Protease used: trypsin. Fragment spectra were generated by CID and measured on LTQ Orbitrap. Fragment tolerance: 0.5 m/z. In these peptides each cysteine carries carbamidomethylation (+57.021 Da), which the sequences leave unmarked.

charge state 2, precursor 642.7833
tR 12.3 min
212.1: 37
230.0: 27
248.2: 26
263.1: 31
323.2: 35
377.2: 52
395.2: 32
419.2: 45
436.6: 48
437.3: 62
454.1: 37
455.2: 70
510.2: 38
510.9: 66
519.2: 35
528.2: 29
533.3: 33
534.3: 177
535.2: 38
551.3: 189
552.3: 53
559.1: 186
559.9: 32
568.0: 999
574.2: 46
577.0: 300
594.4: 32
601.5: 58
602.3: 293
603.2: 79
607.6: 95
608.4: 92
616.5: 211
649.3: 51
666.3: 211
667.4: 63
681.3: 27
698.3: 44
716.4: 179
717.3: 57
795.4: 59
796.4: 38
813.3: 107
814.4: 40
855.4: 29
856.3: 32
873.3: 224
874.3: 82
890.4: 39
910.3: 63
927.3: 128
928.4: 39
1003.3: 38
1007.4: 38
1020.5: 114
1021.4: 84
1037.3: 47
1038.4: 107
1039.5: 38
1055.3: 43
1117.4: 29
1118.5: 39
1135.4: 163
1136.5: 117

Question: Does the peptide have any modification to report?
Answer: No, nothing to report.

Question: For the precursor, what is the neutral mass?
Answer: The neutral mass is 1283.552 Da, from (m/z − 1.00728) × 2.

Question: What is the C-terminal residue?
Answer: Asparagine, N.

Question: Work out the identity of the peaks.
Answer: y2 +DN at 248.2, y3 +F at 395.2, y4 +R at 551.3, y5 +D at 666.3, y6 +F at 813.3, y7 +N at 927.3, y8 +Q at 1055.3, b7 at 890.4, b9^2+ +FD at 577.0, y3-18 at 377.2, y4-18 at 533.3, y4-17 at 534.3, y5-17 at 649.3, y6-18 at 795.4, y7-17 at 910.3, y8-17 at 1038.4, b2-18 at 212.1, b4-18 at 454.1, b4-17 at 455.2, b5-17 at 602.3, b6-18 at 716.4, b7-17 at 873.3, b8-17 at 1020.5, b9-17 at 1135.4, b9-18^2+ at 568.0, y4-17 iso1 at 535.2, y4 iso1 at 552.3, b5-17 iso1 at 603.2, y5 iso1 at 667.4, y6 iso1 at 814.4, b7-17 iso1 at 874.3, y7 iso1 at 928.4, b8-17 iso1 at 1021.4, y8-17 iso1 at 1039.5, b9-17 iso1 at 1136.5

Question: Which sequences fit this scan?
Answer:
  QTQNFDRFDN (confidence 0.99)

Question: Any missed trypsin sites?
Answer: 1 missed: after R7.

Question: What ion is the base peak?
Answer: Ion b9-18^2+ is the peak at m/z 568.0: the first 9 residues (QTQNFDRFD), charge 2+ after loss of water.